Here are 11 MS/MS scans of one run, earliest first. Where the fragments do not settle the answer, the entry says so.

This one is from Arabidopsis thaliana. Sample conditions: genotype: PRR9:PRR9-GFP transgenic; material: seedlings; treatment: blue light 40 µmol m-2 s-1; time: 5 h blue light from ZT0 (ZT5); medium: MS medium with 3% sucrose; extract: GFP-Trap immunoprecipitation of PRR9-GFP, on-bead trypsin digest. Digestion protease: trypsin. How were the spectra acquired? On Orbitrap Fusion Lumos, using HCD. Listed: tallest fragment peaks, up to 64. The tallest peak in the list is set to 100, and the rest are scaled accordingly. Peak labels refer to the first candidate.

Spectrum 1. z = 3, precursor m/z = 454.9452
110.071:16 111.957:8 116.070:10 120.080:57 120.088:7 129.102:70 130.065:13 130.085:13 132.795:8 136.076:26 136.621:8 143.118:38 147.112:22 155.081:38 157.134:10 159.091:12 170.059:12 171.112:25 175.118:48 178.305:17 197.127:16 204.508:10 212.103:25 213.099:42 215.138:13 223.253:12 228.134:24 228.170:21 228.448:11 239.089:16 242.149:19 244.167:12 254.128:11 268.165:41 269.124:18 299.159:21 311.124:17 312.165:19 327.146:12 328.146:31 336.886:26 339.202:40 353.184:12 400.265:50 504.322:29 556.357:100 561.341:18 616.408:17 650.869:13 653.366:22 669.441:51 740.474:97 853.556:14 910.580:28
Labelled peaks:
175.118: y1
400.265: y3
556.357: y5
669.441: y6
740.474: y7
853.556: y8
910.580: y9
504.322: y10++
561.341: y11++
242.149: b3
268.165: internal PGI
269.124: internal NPG
339.202: internal PGIA
Candidates, best first: {"AGINPGIAIGVPKR": "very strong, 99%"}
PTMs: none
Elemental formula: C61H107N19O16
Intensity explained: 40%
Neutral mass: 1361.814 Da

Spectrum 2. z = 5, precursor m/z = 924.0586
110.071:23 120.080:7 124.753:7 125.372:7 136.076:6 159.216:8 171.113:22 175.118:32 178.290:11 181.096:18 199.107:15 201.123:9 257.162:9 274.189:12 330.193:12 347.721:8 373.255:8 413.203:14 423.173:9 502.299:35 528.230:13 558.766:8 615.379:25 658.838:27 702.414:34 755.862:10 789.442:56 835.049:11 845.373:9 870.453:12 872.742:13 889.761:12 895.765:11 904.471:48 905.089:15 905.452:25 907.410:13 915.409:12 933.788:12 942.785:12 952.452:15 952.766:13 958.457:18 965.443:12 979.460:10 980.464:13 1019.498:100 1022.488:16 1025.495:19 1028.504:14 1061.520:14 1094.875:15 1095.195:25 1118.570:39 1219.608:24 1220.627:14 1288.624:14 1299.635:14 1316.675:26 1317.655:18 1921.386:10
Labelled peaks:
175.118: y1
274.189: y2
373.255: y3
502.299: y4
615.379: y5
702.414: y6
789.442: y7
904.471: y8
1019.498: y9
1118.570: y10
1219.608: y11
1316.675: y12
658.838: y12++
905.452: y25+++
257.162: y2-NH3
1299.635: y12-NH3
330.193: b3-H2O
980.464: b8-NH3
171.113: internal TP-CO
181.096: internal TP-H2O
199.107: internal TP
201.123: internal SL
413.203: internal PTVD
528.230: internal PTVDD
110.071: imm. H
120.080: imm. F
Candidates, best first: {"LPHHQQQQQQQQQQHSLTSHFHLSSTVTPTVDDSSIEVVR": "strong, 90%"}
PTMs: none
Elemental formula: C196H307N63O67
Intensity explained: 60%
Neutral mass: 4615.257 Da

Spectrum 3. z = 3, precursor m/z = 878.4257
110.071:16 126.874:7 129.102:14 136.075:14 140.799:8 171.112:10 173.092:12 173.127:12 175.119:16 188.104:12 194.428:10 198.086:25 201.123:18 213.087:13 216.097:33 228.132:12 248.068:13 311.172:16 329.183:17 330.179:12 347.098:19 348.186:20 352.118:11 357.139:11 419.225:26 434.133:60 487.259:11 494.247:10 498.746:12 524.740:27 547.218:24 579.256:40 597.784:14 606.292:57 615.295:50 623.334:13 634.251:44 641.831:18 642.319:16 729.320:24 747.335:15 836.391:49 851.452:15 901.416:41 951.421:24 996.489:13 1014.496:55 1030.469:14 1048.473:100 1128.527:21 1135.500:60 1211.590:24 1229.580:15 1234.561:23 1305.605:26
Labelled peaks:
348.186: y4
419.225: y5
579.256: y6
836.391: y9
951.421: y10
1048.473: y11
524.740: y11++
1135.500: y12
1234.561: y13
1305.605: y14
216.097: b2
329.183: b3
901.416: b9
1014.496: b10
1128.527: b11
1229.580: b12
615.295: b12++
129.102: y1-H2O
330.179: y4-H2O
1030.469: y11-H2O
198.086: b2-H2O
311.172: b3-H2O
996.489: b10-H2O
498.746: b10-H2O++
1211.590: b12-H2O
606.292: b12-H2O++
188.104: a2
171.112: internal VA
173.127: internal TV-CO
201.123: internal TV
213.087: internal PD
228.132: internal LN
357.139: internal SPDG
110.071: imm. H
136.075: imm. Y
Candidates, best first: {"NTLAGHSGYLNTVAVSPDGSLC(cam)ASGGK": "very strong, 99%"}
PTMs: carbamidomethylation on C22
Elemental formula: C110H177N33O40S
Intensity explained: 72%
Neutral mass: 2632.255 Da

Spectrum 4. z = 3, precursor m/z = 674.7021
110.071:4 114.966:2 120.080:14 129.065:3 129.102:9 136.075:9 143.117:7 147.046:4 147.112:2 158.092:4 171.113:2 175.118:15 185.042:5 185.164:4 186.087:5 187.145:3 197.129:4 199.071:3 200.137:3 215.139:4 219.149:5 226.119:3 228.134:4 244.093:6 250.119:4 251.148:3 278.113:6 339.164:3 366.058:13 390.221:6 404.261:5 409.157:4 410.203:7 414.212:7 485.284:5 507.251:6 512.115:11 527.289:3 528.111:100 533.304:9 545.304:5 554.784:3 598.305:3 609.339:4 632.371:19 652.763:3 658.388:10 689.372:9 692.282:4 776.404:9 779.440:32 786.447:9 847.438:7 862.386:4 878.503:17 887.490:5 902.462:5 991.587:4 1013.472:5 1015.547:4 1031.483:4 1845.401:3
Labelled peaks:
175.118: y1
404.261: y3
533.304: y4
632.371: y5
779.440: y6
390.221: y6++
878.503: y7
991.587: y8
1031.483: b9
158.092: y1-NH3
887.490: y15-H2O++
1013.472: b9-H2O
507.251: b9-H2O++
120.080: imm. F
Candidates, best first: {"ETQDKQSLTLVFVETKR": "strong, 90%"}
PTMs: none
Elemental formula: C88H148N24O30
Intensity explained: 30%
Neutral mass: 2021.084 Da

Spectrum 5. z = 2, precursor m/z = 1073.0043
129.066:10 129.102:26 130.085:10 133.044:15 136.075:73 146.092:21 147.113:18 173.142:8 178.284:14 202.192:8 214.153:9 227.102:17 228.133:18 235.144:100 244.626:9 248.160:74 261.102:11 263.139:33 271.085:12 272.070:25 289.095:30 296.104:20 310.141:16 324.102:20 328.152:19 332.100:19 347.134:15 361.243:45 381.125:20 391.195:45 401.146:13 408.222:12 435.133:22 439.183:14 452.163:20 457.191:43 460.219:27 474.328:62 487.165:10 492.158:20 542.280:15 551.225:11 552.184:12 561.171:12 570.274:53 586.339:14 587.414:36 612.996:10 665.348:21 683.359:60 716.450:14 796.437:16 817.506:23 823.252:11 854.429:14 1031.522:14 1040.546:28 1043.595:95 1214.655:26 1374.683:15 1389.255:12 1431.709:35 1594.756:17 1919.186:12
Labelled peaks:
147.113: y1
248.160: y2
361.243: y3
474.328: y4
587.414: y5
716.450: y6
817.506: y7
1043.595: y9
1214.655: y11
1374.683: y12
1431.709: y13
1594.756: y14
263.139: b2
391.195: b3
551.225: b4
129.102: y1-H2O
130.085: y1-NH3
235.144: a2
227.102: internal PE
228.133: internal VQ
261.102: internal QC(cam)-CO
289.095: internal QC(cam)
296.104: internal C(cam)Y-CO
310.141: internal PET-H2O
324.102: internal C(cam)Y
328.152: internal PET
332.100: internal C(cam)GN
457.191: internal PETE
570.274: internal PETEI
683.359: internal PETEIL
133.044: imm. C(cam)
136.075: imm. Y
Candidates, best first: {"YVQC(cam)YGC(cam)GNPETEILITK": "moderate, 65%", "YVQC(cam)YGC(cam)GNPETEIIITK": "very weak, 30%"}
The I/L forms fit the peaks equally well.
Neutral mass: 2143.994 Da

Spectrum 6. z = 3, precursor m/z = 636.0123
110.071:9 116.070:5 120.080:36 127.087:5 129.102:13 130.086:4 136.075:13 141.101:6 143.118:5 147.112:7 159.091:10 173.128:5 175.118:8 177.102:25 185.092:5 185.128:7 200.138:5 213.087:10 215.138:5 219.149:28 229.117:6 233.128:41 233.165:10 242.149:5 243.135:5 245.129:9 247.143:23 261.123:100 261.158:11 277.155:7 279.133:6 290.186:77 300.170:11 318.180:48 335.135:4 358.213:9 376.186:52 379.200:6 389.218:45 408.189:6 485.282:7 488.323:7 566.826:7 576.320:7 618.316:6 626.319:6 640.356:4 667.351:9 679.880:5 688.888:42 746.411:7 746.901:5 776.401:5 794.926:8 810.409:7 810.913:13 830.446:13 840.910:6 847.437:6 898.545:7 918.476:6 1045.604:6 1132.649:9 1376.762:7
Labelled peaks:
147.112: y1
898.545: y8
1045.604: y9
1132.649: y10
566.826: y10++
640.356: y11++
1376.762: y12
688.888: y12++
794.926: y14++
830.446: y15++
247.143: b2
318.180: b3
129.102: y1-H2O
130.086: y1-NH3
679.880: y12-H2O++
300.170: b3-H2O
219.149: a2
290.186: a3
120.080: imm. F
Candidates, best first: {"VFAPDPFSFGAERPIKK": "very strong, 99%"}
PTMs: none
Elemental formula: C91H136N22O23
Intensity explained: 40%
Neutral mass: 1905.015 Da

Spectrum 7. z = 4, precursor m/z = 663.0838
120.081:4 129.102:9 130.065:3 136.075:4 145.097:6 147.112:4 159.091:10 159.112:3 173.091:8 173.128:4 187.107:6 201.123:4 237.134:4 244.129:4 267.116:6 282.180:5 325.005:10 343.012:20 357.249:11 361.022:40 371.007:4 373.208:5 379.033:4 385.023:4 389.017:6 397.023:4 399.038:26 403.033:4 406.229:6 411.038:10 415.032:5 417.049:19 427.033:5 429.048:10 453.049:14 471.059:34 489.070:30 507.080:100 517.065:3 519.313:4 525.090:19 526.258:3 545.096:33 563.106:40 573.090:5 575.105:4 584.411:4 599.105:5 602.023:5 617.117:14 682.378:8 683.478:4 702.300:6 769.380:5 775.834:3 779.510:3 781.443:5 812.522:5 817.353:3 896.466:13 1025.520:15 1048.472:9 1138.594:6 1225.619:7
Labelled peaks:
147.112: y1
357.249: y3
584.411: y5
683.478: y6
812.522: y7
173.091: b2
244.129: b3
702.300: b13++
775.834: b14++
129.102: y1-H2O
817.353: b15-H2O++
145.097: a2
120.081: imm. F
136.075: imm. Y
159.091: imm. W
Candidates, best first: {"TAAYGHFGRDDPDFTWEVVKPLK": "strong, 90%"}
PTMs: none
Elemental formula: C123H177N31O35
Intensity explained: 12%
Neutral mass: 2648.306 Da

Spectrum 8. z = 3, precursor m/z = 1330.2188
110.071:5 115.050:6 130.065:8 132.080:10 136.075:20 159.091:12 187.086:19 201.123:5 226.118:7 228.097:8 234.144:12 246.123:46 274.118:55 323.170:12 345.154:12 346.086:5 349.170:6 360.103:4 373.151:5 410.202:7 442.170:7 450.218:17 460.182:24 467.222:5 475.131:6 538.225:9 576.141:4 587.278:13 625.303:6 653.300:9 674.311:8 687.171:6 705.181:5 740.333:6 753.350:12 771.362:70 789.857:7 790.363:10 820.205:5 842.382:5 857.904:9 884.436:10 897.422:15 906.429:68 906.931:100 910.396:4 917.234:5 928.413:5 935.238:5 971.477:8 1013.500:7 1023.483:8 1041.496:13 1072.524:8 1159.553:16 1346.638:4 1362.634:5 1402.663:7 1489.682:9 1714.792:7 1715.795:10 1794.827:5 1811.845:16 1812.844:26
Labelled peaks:
234.144: y2
349.170: y3
450.218: y4
587.278: y5
674.311: y6
771.362: y7
884.436: y8
971.477: y9
1072.524: y10
1159.553: y11
1402.663: y13
1489.682: y14
1714.792: y16
857.904: y16++
1811.845: y17
906.429: y17++
274.118: b2
345.154: b3
460.182: b4
753.350: y7-H2O
1794.827: y17-NH3
897.422: y17-H2O++
442.170: b4-H2O
246.123: a2
201.123: internal SL
226.118: internal PQ
323.170: internal PPQ
346.086: internal DDD
360.103: internal DDE
373.151: internal WAD
410.202: internal PPQS
467.222: internal PPQSG
475.131: internal DDED
538.225: internal PSHTD
653.300: internal PPQSGW
110.071: imm. H
136.075: imm. Y
159.091: imm. W
906.931: y17++ isotope
1715.795: y16 isotope
1812.844: y17 isotope
Candidates, best first: {"SWADIDDEDDDDDYYATTAPPQSGWSTSLPSHTDSK": "strong, 90%"}
PTMs: none
Elemental formula: C170H238N42O70
Intensity explained: 81%
Neutral mass: 3987.635 Da

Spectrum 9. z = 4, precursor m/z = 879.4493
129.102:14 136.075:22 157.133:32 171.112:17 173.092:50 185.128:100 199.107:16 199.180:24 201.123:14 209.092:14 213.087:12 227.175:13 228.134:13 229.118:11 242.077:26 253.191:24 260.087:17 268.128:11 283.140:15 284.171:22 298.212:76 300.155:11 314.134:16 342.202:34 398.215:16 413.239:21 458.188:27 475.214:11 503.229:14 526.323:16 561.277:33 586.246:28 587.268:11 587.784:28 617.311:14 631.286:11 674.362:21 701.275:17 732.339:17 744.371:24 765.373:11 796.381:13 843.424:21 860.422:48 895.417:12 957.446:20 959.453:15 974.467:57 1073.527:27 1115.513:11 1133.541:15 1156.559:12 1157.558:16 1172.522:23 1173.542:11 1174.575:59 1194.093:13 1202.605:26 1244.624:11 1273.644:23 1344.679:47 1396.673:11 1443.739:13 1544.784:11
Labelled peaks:
284.171: y2
398.215: y3
561.277: y4
674.362: y5
860.422: y7
974.467: y8
1073.527: y9
1174.575: y10
1273.644: y11
1344.679: y12
1443.739: y13
1544.784: y14
1202.605: y21++
185.128: b2
298.212: b3
526.323: b5
129.102: y1-H2O
957.446: y8-NH3
1156.559: y10-H2O
1157.558: y10-NH3
1194.093: y21-NH3++
157.133: a2
171.112: internal VA
199.107: internal PT
199.180: internal II-CO
201.123: internal TV
213.087: internal DP
227.175: internal II
229.118: internal ID
242.077: internal SGD-H2O
260.087: internal SGD
300.155: internal GEI
314.134: internal DPT
342.202: internal IID
413.239: internal AIID
458.188: internal PTSGD
586.246: internal PTSGDQ
136.075: imm. Y
Candidates, best first: {"LAIIDPTSGDQPLYNEDKTVAVTVNGEIYNHK": "very strong, 99%"}
PTMs: none
Elemental formula: C155H244N40O53
Intensity explained: 70%
Neutral mass: 3513.768 Da

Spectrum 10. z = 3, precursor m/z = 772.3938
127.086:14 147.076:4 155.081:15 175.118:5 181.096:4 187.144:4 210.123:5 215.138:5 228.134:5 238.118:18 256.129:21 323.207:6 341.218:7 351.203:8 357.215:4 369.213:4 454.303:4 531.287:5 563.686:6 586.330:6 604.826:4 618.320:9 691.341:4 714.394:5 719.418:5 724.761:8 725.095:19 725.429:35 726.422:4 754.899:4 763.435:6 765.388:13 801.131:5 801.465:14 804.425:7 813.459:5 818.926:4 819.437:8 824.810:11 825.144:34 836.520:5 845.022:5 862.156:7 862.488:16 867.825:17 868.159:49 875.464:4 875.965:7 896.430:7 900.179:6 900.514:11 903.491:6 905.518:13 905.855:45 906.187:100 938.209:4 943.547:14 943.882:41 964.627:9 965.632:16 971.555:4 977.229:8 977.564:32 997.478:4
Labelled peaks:
175.118: y1
181.096: y3++
531.287: y5
618.320: y6
765.388: y7
896.430: y8
997.478: y9
357.215: b3
691.341: b6
804.425: b7
903.491: b8
Candidates, best first: {"KDLYGNIVLSGGTTMFSGIADR": "strong, 90%"}
PTMs: none
Elemental formula: C101H163N27O33S
Intensity explained: 9%
Neutral mass: 2314.160 Da

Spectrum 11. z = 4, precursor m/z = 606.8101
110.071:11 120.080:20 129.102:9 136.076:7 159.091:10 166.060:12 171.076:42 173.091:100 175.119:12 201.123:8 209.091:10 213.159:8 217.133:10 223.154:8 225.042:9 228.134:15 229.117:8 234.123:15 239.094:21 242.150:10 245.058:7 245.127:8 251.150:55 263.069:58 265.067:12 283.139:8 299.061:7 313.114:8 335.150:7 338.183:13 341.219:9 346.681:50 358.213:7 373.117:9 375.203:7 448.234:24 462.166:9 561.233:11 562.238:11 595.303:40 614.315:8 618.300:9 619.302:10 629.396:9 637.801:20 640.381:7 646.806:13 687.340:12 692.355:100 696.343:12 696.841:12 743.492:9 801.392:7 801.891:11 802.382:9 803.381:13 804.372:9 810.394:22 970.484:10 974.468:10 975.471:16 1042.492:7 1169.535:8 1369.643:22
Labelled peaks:
175.119: y1
335.150: y2
448.234: y3
595.303: y4
692.355: y5
346.681: y5++
251.150: b2
338.183: b3
646.806: b12++
696.343: b13++
810.394: b15++
217.133: b4-H2O++
637.801: b12-H2O++
687.340: b13-H2O++
801.392: b15-H2O++
223.154: a2
201.123: internal SI
213.159: internal VL
229.117: internal ID
245.127: internal PF
358.213: internal LPF
110.071: imm. H
120.080: imm. F
696.841: b13++ isotope
801.891: b15-H2O++ isotope
Candidates, best first: {"LHSIIDAC(cam)HSGTVLDLPFLC(cam)R": "very strong, 99%"}
PTMs: carbamidomethylation on C8 and carbamidomethylation on C20
Elemental formula: C106H170N30O31S2
Intensity explained: 47%
Neutral mass: 2423.211 Da